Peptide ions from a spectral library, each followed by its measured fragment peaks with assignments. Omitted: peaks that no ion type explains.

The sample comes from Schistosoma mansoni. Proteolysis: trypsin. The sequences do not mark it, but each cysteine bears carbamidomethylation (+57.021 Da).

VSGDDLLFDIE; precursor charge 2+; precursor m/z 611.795
86.095 = 100 imm L/I,
102.056 = 8 imm E,
120.081 = 21 imm F,
130.050 = 11 y1-H2O,
148.060 = 30 y1,
169.098 = 2 b2-H2O,
187.108 = 2 b2,
201.124 = 24 int. DL-CO,
227.176 = 3 int. LL,
229.119 = 10 int. DL,
260.088 = 2 int. SGD,
261.145 = 11 y2,
263.103 = 9 int. FD,
288.083 = 2 int. GDD,
342.203 = 4 int. DLL,
344.146 = 2 int. DDL,
359.156 = 2 b4,
375.116 = 9 int. SGDD,
376.187 = 4 int. LFD,
456.174 = 3 b5-H2O,
474.182 = 2 b5,
559.271 = 2 a6,
587.267 = 5 b6,
682.343 = 3 b7-H2O
Estimated confidence: 99%

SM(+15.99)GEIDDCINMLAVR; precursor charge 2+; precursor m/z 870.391
159.076 = 5 int. GE-CO,
171.076 = 8 b2-CH4SO,
175.119 = 28 y1,
187.072 = 18 int. GE,
228.098 = 5 b3-CH4SO,
235.075 = 23 b2,
243.134 = 3 int. EI,
274.122 = 3 int. CI,
274.187 = 12 y2,
292.096 = 13 b3,
300.155 = 8 int. GEI,
334.107 = 3 int. M(+15.99)GE,
344.145 = 2 int. IDD,
345.224 = 28 y3,
357.141 = 5 b4-CH4SO,
393.144 = 7 a4,
403.129 = 4 b4-H2O,
421.138 = 18 b4,
458.309 = 20 y4,
534.223 = 4 b5,
589.349 = 8 y5,
703.391 = 33 y6,
816.476 = 16 y7,
976.504 = 41 y8,
1091.533 = 43 y9,
1206.559 = 100 y10,
1319.644 = 65 y11,
1505.708 = 55 y13
Estimated confidence: 99%

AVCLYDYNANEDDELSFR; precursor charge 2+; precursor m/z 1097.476
158.092 = 3 y1-NH3,
171.113 = 11 b2,
175.119 = 16 y1,
207.113 = 3 int. SF-CO,
235.108 = 3 int. SF,
246.127 = 44 int. CL-CO,
260.107 = 4 int. VC,
274.122 = 23 int. CL,
303.149 = 2 a3,
322.188 = 4 y2,
331.144 = 80 b3,
409.218 = 18 y3,
437.187 = 6 int. CLY,
444.228 = 6 b4,
522.305 = 19 y4,
552.214 = 9 int. CLYD,
651.345 = 32 y5,
766.371 = 32 y6,
881.399 = 19 y7,
1010.441 = 13 y8,
1107.466 = 4 y9-NH3,
1124.491 = 46 y9,
1195.524 = 51 y10,
1292.540 = 9 y11-NH3,
1472.621 = 73 y12,
1570.635 = 22 y13-NH3,
1587.652 = 100 y13,
1733.681 = 8 y14-NH3,
1750.719 = 58 y14
Estimated confidence: 99%

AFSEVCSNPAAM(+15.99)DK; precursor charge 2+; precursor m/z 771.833
120.081 = 67 imm F,
129.102 = 18 y1-H2O,
133.043 = 7 imm C(cam),
147.113 = 12 y1,
191.118 = 68 a2,
219.113 = 42 b2,
262.140 = 8 y2,
288.135 = 24 b3-H2O,
298.139 = 6 int. SEV-H2O,
306.145 = 22 b3,
316.150 = 11 int. SEV,
345.176 = 7 y3-CH4SO,
409.176 = 8 y3,
416.214 = 8 y4-CH4SO,
417.177 = 11 b4-H2O,
480.214 = 25 y4,
502.196 = 12 int. PAAM(+15.99)D,
584.302 = 51 y6-CH4SO,
648.303 = 100 y6,
698.349 = 14 y7-CH4SO,
762.347 = 13 y7,
785.381 = 23 y8-CH4SO,
849.375 = 22 y8,
945.408 = 76 y9-CH4SO,
1009.407 = 72 y9,
1108.474 = 34 y10,
1173.528 = 12 y11-CH4SO,
1260.552 = 12 y12-CH4SO,
1324.555 = 15 y12
Estimated confidence: 99%